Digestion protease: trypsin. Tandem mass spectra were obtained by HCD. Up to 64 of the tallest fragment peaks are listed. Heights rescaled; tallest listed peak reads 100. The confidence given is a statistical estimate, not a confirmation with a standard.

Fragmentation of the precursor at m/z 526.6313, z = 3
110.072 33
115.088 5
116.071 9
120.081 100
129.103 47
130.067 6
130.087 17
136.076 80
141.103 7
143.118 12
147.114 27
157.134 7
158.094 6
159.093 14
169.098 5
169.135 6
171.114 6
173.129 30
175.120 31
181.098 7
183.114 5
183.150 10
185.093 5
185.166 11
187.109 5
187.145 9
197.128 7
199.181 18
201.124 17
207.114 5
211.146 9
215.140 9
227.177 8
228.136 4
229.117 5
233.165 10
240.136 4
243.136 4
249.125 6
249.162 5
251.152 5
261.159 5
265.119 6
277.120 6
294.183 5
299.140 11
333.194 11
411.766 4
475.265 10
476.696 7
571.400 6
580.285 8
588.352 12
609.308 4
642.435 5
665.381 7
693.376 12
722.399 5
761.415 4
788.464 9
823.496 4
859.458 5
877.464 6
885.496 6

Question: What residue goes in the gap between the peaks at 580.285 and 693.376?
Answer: The step is 113.091; leucine or isoleucine (L/I) has residue mass 113.084 and matches it.

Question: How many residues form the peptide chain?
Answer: A total of 13 residues.

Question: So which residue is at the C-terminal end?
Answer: Arginine, symbol R.

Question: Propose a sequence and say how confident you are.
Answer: {"FREFIPSILNVSR": "99%"}

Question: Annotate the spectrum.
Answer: 175.12 y1; 475.27 y4; 588.35 y5; 788.46 y7; 580.29 b4; 693.38 b5; 877.46 b7; 158.09 y1-NH3; 859.46 b7-H2O; 665.38 a5; 120.08 imm. F

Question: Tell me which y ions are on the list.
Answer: y1, y4, y5 and y7.